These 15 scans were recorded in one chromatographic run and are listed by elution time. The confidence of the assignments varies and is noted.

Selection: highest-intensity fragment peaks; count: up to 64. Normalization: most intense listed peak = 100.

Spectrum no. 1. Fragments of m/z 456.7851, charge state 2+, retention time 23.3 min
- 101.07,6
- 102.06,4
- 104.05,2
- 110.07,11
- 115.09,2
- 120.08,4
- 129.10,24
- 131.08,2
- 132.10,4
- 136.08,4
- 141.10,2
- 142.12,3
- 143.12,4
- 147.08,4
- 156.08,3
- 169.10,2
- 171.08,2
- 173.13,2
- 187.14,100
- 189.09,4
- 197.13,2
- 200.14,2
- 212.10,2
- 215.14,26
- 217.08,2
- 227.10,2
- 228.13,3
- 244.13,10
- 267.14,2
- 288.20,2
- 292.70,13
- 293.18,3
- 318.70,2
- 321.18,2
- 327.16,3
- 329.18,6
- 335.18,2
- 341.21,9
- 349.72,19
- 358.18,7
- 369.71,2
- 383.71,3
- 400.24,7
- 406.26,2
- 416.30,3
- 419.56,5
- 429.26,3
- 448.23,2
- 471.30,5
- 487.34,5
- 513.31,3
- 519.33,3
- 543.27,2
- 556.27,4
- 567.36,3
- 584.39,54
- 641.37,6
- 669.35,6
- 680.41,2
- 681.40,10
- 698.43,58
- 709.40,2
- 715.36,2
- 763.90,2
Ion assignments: no ion series assigned
Candidate sequences: unknown

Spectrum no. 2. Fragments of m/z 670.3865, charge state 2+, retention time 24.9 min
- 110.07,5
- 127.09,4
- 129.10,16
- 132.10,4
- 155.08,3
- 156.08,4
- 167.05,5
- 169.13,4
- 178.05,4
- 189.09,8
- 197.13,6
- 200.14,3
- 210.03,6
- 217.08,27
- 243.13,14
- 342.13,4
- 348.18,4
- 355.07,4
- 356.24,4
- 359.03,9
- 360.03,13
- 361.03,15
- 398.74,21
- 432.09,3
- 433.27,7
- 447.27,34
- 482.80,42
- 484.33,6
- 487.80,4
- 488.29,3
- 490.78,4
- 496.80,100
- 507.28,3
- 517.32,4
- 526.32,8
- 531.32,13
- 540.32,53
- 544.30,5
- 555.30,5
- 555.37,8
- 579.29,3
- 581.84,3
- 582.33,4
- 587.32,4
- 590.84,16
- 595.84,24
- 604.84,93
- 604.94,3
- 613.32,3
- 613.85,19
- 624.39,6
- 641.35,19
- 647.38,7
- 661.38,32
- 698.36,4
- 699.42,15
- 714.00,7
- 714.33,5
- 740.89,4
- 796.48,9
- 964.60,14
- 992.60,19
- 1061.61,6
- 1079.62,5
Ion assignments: no ion series assigned
Candidate sequences: unassigned

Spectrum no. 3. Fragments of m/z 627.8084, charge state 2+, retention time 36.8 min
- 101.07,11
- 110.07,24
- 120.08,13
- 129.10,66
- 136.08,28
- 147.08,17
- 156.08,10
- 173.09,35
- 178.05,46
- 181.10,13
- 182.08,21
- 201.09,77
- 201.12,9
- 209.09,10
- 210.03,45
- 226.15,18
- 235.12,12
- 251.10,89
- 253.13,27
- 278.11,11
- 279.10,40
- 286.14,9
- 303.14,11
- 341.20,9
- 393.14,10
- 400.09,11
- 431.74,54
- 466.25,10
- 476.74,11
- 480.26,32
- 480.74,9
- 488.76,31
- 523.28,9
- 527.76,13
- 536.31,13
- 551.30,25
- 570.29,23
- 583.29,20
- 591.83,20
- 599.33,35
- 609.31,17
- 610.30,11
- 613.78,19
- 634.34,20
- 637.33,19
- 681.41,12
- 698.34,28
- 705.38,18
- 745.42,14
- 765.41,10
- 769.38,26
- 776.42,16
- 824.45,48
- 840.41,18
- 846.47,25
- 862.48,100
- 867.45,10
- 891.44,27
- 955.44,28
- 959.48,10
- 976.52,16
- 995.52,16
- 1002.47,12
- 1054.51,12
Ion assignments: 182.08 [y1 +Y], 637.33 [y5], 862.48 [y7 +PK], 431.74 [y7 2+], 976.52 [y8 +N], 488.76 [y8 2+], 570.29 [y9 2+ +Y], 279.10 [b2 +DY], 393.14 [b3 +N], 480.74 [b8 2+], 251.10 [a2], 681.41 [int. PKDRAL], 136.08 [imm(Y)]
Candidate sequences:
1. DYNPKDRALY: secure, 98%
From protein: Noelin (OLFM1, Q99784)

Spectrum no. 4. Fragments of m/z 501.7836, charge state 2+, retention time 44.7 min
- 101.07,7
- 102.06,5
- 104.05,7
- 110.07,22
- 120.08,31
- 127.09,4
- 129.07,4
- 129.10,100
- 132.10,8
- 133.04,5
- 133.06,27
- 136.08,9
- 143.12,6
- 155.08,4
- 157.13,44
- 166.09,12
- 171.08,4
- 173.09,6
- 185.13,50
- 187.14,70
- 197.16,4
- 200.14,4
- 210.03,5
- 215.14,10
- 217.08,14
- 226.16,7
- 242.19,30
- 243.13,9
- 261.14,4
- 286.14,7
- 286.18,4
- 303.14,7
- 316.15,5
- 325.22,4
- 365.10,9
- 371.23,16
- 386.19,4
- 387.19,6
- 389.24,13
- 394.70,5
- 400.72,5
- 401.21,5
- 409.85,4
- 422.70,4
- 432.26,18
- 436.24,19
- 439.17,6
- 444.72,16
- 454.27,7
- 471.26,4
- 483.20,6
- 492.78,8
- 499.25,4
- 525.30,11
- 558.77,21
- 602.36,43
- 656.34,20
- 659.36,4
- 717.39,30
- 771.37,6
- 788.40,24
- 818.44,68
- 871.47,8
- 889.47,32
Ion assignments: 132.10 [y1 +L], 432.26 [y4 +SRG], 602.36 [y6 +VA], 717.39 [y7 +D], 818.44 [y8 +T], 889.47 [y9 +A], 185.13 [b2 +IA], 286.18 [b3 +T], 401.21 [b4 +D], 871.47 [b9], 436.24 [b9 2+], 400.72 [y8-H2O 2+], 157.13 [a2], 492.78 [p-H2O 2+], 286.14 [int. DVA], 316.15 [int. TDV], 387.19 [int. ATDV]
Candidate sequences:
1. IATDVASRGL: probable, 95%

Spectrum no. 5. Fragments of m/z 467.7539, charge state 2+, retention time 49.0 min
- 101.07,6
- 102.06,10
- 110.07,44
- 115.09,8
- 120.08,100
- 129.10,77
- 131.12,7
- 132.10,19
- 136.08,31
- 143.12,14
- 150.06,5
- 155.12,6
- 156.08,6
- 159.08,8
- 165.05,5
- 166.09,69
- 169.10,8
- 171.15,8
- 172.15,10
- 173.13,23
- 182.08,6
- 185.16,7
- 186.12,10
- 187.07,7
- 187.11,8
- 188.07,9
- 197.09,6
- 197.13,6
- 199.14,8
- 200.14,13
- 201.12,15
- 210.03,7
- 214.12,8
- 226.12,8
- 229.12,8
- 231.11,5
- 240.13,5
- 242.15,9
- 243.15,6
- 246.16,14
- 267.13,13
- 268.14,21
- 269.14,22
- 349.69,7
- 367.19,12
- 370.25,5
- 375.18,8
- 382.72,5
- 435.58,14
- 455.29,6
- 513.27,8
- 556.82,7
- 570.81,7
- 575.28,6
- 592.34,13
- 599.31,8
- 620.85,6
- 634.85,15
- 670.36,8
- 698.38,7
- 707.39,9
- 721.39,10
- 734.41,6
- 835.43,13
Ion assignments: 166.09 [y1 +F], 721.39 [y6], 835.43 [y7 +N], 214.12 [b2 +VN], 455.29 [b4 +KL], 698.38 [b6 +QD], 349.69 [b6 2+], 575.28 [y5-H2O], 197.09 [b2-NH3], 186.12 [a2], 370.25 [int. KLQ], 101.07 [imm(Q)], 120.08 [imm(F)]
Candidate sequences:
1. VNKLQDAF: probable, 85%
2. something else: outside chance, 15%
From protein: Dynamin-2 (DNM2, P50570)

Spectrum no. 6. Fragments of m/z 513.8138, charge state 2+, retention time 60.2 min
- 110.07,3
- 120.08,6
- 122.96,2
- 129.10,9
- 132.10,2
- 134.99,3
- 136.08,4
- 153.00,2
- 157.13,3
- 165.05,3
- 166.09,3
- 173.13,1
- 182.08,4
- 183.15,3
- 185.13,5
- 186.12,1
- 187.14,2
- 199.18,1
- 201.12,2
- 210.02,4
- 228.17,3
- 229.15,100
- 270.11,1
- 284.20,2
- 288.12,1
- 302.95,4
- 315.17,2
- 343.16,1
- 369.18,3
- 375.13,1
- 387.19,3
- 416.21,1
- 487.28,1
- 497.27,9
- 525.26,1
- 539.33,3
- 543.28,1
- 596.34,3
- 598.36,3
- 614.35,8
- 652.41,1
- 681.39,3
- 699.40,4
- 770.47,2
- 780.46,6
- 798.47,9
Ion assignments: 132.10 [y1 +L], 229.15 [y2 +P], 185.13 [b2 +AI], 284.20 [b3 +V], 598.36 [b6 +KGE], 699.40 [b7 +T], 798.47 [b8 +V], 681.39 [b7-H2O], 780.46 [b8-H2O], 157.13 [a2], 173.13 [int. TV-CO], 186.12 [int. KG], 201.12 [int. TV], 228.17 [int. VK], 270.11 [int. GET-H2O], 288.12 [int. GET], 315.17 [int. KGE], 387.19 [int. GETV], 416.21 [int. KGET]
Candidate sequences:
1. AIVKGETVPL: probable, 95%
From protein: Acylglycerol kinase, mitochondrial (AGK, Q53H12)

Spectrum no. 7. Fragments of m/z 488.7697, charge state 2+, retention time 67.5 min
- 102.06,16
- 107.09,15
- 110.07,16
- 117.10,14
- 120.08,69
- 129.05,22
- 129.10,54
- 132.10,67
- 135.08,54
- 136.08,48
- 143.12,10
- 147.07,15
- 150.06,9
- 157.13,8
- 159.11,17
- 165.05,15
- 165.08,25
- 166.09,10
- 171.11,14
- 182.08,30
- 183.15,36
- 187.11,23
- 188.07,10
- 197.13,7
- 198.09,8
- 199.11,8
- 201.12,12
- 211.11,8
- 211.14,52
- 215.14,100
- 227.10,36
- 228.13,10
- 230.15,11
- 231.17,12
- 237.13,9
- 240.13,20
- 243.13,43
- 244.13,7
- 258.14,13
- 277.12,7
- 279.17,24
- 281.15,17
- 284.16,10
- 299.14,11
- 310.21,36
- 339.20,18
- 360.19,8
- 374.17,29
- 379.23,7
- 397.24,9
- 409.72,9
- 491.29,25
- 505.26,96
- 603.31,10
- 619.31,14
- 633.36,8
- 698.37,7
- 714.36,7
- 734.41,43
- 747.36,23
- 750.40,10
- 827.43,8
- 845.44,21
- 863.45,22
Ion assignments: 132.10 [y1 +L], 279.17 [y2 +F], 505.26 [y4 +PE], 633.36 [y5 +K], 734.41 [y6 +T], 863.45 [y7 +E], 243.13 [b2 +LE], 698.37 [b6], 845.44 [b7 +F], 827.43 [b7-H2O], 215.14 [a2], 374.17 [int. PEF], 102.06 [imm(E)], 120.08 [imm(F)]
Candidate sequences:
1. LETKPEFL: secure, 98%
From protein: Rho GTPase-activating protein 35 (ARHGAP35, Q9NRY4)

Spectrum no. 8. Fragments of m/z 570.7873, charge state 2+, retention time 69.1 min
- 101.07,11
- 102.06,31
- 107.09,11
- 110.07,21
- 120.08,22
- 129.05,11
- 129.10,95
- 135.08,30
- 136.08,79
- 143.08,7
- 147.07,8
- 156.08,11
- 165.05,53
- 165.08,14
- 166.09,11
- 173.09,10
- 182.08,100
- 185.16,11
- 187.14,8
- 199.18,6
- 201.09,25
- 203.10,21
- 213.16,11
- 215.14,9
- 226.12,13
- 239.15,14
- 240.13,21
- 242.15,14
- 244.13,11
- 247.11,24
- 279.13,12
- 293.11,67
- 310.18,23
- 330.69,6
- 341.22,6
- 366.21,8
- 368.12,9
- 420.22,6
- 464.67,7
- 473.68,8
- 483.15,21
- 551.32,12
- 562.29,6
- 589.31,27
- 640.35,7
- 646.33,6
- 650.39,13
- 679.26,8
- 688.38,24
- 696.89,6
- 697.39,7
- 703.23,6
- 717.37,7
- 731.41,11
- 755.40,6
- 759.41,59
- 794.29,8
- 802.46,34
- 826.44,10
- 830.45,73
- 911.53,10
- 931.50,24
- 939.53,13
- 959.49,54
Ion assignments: 182.08 [y1 +Y], 589.31 [b5], 688.38 [b6 +V], 759.41 [b7 +A], 830.45 [b8 +A], 959.49 [b9 +E], 293.11 [y2-H2O], 731.41 [a7], 802.46 [a8], 931.50 [a9], 242.15 [int. VAA], 102.06 [imm(E)], 120.08 [imm(F)], 136.08 [imm(Y)]
Candidate sequences:
1. LGRFDVAAEY: probable, 95%
From protein: G-protein-signaling modulator 1 (GPSM1, Q86YR5)

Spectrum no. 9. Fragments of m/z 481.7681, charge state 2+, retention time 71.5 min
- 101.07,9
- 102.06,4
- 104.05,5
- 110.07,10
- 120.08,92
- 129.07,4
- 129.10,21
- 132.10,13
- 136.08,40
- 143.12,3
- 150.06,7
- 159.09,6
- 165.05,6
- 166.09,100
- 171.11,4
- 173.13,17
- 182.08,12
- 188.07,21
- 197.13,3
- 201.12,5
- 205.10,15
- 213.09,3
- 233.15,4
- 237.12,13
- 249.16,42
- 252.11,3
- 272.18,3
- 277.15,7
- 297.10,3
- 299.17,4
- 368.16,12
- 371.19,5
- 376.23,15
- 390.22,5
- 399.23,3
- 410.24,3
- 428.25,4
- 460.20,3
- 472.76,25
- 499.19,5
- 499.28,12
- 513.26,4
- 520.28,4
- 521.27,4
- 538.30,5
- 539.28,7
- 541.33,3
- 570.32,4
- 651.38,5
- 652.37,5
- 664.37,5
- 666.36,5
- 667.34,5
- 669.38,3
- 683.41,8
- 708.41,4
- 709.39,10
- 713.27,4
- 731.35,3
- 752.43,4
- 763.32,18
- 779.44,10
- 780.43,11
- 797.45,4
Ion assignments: 166.09 [y1 +F], 237.12 [y2 +A], 664.37 [y6], 299.17 [b3 +QGL], 669.38 [b6 +KEL], 797.45 [b8 +GA], 399.23 [b8 2+], 410.24 [b4-NH3], 538.30 [b5-H2O], 539.28 [b5-NH3], 651.38 [b6-H2O], 652.37 [b6-NH3], 708.41 [b7-H2O], 709.39 [b7-NH3], 779.44 [b8-H2O], 780.43 [b8-NH3], 390.22 [b8-H2O 2+], 101.07 [a1], 472.76 [p-H2O 2+], 129.07 [int. GA], 143.12 [int. GL-CO], 171.11 [int. GL], 371.19 [int. ELGA], 428.25 [int. GLKE], 102.06 [imm(E)], 120.08 [imm(F)]
Candidate sequences:
1. QGLKELGAF: favoured, 75%
2. something else: outside chance, 25%

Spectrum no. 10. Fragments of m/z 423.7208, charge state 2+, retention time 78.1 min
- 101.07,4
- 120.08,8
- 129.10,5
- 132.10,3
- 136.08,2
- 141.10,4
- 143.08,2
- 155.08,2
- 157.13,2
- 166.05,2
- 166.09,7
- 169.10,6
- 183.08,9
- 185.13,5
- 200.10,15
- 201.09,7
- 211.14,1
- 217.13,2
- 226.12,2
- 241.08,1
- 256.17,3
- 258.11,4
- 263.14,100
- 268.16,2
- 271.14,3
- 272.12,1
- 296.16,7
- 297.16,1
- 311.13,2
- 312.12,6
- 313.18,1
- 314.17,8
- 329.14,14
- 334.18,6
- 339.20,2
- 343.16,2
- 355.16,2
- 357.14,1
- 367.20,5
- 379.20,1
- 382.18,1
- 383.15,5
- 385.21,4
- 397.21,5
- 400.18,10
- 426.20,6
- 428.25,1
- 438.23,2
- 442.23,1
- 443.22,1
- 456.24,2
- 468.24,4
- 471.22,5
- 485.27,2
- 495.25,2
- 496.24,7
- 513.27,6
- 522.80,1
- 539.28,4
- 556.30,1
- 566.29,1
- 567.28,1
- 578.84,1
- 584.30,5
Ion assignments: 166.09 [y1 +F], 263.14 [y2 +P], 334.18 [y3 +A], 200.10 [b2 +AQ], 329.14 [b3 +E], 400.18 [b4 +A], 513.27 [b5 +L], 584.30 [b6 +A], 183.08 [b2-NH3], 311.13 [b3-H2O], 312.12 [b3-NH3], 382.18 [b4-H2O], 383.15 [b4-NH3], 495.25 [b5-H2O], 496.24 [b5-NH3], 566.29 [b6-H2O], 567.28 [b6-NH3], 485.27 [a5], 556.30 [a6], 141.10 [int. AP-CO], 157.13 [int. AL-CO], 169.10 [int. AP], 185.13 [int. AL], 201.09 [int. EA], 256.17 [int. ALA], 258.11 [int. QE], 296.16 [int. EAL-H2O], 314.17 [int. EAL], 385.21 [int. EALA], 442.23 [int. QEAL], 101.07 [imm(Q)], 120.08 [imm(F)]
Candidate sequences:
1. AQEALAPF: probable, 90%
From protein: Choline dehydrogenase, mitochondrial (CHDH, Q8NE62)

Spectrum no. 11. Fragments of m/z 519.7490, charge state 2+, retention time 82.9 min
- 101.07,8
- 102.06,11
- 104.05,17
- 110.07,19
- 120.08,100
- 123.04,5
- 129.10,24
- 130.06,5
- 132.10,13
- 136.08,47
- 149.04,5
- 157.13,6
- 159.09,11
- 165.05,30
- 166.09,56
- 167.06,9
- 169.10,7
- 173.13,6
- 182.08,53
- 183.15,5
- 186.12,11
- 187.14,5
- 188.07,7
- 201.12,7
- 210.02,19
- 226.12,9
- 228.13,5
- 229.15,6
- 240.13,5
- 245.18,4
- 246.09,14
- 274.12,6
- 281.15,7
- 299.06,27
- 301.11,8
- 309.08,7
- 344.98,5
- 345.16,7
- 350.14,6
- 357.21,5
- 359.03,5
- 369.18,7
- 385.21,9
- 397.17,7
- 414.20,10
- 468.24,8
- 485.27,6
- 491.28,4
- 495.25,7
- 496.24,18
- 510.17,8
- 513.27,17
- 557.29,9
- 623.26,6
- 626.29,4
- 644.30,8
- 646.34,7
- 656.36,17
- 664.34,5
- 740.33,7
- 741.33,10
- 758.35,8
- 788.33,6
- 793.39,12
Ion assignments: 182.08 [y1 +Y], 281.15 [y2 +V], 301.11 [b3 +QGD], 414.20 [b4 +L], 513.27 [b5 +V], 644.30 [b6 +M], 758.35 [b7 +N], 397.17 [b4-NH3], 495.25 [b5-H2O], 496.24 [b5-NH3], 626.29 [b6-H2O], 740.33 [b7-H2O], 741.33 [b7-NH3], 101.07 [a1], 485.27 [a5], 345.16 [int. VMN], 385.21 [int. GDLV], 104.05 [imm(M)], 136.08 [imm(Y)]
Candidate sequences:
1. QGDLVMNVY: secure, 98%
From protein: Fatty acid synthase (FASN, P49327)

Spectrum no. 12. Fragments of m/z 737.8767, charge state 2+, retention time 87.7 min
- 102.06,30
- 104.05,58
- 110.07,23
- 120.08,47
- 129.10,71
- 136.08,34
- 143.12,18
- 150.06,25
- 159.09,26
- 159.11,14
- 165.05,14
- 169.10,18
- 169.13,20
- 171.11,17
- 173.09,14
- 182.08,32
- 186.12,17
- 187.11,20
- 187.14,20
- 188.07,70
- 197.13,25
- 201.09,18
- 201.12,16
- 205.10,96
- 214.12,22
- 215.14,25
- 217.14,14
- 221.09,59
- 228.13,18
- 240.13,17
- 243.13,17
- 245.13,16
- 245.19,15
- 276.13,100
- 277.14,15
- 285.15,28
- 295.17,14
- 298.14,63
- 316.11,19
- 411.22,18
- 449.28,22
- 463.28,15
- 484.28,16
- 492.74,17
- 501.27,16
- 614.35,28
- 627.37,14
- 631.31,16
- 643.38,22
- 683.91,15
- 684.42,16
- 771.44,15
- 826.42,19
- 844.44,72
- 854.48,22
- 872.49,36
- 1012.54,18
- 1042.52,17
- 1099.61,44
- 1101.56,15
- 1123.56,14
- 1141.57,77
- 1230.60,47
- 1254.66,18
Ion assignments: 221.09 [y2 +MA], 631.31 [y6], 501.27 [b5], 614.35 [b6 +I], 844.44 [b8 +TE], 1012.54 [b10 +PA], 1141.57 [b11 +E], 1254.66 [b12 +I], 826.42 [b8-H2O], 1123.56 [b11-H2O], 298.14 [int. EPA], 411.22 [int. PAEI], 102.06 [imm(E)], 104.05 [imm(M)]
Candidate sequences:
1. DGSKLITEPAEIMA: probable, 90%
From protein: Adenylyl cyclase-associated protein 2 (CAP2, P40123)

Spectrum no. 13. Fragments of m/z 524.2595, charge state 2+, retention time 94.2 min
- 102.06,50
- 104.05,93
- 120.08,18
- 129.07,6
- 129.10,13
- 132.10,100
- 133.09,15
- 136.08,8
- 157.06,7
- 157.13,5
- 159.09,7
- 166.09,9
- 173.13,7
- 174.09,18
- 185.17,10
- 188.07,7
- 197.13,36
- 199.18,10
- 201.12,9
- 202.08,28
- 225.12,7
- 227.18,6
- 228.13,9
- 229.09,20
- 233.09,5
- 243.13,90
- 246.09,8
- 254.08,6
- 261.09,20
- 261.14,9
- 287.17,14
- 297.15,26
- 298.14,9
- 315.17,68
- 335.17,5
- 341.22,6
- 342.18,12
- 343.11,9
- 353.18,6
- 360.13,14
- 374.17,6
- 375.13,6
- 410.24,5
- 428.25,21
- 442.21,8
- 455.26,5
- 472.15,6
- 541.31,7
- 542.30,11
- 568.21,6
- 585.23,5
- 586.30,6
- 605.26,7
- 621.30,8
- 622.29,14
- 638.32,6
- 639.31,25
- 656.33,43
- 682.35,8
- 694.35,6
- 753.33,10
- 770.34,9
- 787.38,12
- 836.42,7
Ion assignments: 132.10 [y1 +L], 261.14 [y2 +E], 202.08 [b2 +NS], 315.17 [b3 +L], 428.25 [b4 +L], 656.33 [b6 +NN], 787.38 [b7 +M], 243.13 [y2-H2O], 374.17 [y3-H2O], 297.15 [b3-H2O], 298.14 [b3-NH3], 410.24 [b4-H2O], 638.32 [b6-H2O], 639.31 [b6-NH3], 770.34 [b7-NH3], 174.09 [a2], 287.17 [a3], 173.13 [int. SL-CO], 199.18 [int. LL-CO], 201.12 [int. SL], 227.18 [int. LL], 228.13 [int. LN], 229.09 [int. NN], 233.09 [int. ME-CO], 246.09 [int. NM], 261.09 [int. ME], 341.22 [int. LLN], 342.18 [int. LNN], 360.13 [int. NNM], 375.13 [int. NME], 455.26 [int. LLNN], 102.06 [imm(E)], 104.05 [imm(M)]
Candidate sequences:
1. NSLLNNMEL: secure, 99%

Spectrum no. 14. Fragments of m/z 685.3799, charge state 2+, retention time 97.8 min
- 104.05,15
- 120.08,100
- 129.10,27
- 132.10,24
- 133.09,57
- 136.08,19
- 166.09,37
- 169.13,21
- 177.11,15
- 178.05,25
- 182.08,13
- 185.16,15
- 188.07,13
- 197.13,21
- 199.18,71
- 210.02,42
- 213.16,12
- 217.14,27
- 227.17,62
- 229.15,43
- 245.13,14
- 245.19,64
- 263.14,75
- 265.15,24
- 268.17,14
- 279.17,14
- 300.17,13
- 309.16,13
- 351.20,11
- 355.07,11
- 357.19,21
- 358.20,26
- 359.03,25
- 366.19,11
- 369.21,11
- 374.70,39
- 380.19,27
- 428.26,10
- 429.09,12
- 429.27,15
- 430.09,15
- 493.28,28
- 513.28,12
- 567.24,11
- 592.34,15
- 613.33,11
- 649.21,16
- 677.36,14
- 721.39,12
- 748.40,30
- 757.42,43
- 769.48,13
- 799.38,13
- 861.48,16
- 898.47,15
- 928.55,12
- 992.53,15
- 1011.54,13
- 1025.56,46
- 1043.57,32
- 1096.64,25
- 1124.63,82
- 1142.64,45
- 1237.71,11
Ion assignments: 166.09 [y1 +F], 265.15 [y2 +V], 757.42 [y7], 245.13 [b2 +ML], 613.33 [b6], 992.53 [b10], 1011.54 [y10-NH3], 217.14 [a2], 104.05 [imm(M)], 120.08 [imm(F)]
Candidate sequences:
1. MLPVATPPNAIVF: probable, 90%

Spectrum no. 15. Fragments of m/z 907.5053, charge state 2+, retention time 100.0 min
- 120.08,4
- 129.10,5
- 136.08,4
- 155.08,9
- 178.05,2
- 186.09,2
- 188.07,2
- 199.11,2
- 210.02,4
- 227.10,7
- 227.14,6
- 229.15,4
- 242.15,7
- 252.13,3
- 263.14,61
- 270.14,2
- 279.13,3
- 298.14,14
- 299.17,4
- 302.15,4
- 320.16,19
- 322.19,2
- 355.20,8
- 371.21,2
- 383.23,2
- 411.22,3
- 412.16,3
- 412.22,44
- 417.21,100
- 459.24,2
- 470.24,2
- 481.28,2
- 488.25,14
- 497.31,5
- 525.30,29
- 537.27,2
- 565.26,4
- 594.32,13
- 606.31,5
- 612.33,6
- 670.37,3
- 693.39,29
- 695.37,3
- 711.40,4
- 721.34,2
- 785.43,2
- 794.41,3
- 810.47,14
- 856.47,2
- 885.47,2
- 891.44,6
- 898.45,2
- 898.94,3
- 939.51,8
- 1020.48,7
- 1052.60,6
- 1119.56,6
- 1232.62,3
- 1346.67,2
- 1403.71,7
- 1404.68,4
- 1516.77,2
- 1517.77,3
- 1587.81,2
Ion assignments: no ion series assigned
Candidate sequences: no reliable match

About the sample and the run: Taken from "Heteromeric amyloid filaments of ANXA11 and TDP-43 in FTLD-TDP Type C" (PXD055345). The sample is from Homo sapiens. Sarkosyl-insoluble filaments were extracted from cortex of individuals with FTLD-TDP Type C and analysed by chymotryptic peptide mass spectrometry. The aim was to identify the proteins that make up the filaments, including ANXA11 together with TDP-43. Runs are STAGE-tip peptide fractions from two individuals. The sample: material: prefrontal cortex, sarkosyl-insoluble filament extract; clinical group: FTLD-TDP type C; extract: sarkosyl-insoluble, chymotrypsin digest; fraction: 2. Digestion was done with chymotrypsin. Spectra were recorded on Q Exactive Plus using HCD fragmentation.